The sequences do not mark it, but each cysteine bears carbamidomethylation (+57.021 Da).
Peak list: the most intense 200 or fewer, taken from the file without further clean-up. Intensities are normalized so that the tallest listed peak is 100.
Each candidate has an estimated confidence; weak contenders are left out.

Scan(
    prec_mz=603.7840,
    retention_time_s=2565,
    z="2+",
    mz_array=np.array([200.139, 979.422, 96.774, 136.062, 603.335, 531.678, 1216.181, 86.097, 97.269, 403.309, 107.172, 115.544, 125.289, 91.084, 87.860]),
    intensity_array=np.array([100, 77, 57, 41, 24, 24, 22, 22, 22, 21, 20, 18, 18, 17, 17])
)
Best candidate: NISDSEAEVSR
Match probability: 0.60
Competing matches: none found
Neutral mass: 1205.553 Da
Peak identities:
| m/z | ion |
|---|---|
| 979.42 | y9 |
| 200.14 | a2 |
| 86.10 | Imm-L/I |

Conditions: The study covers Escherichia coli and Bacillus subtilis subsp. subtilis 6051-HGW. Proteins were proteolysed with trypsin. Spectra were acquired by HCD fragmentation; the instrument was Q Exactive Plus.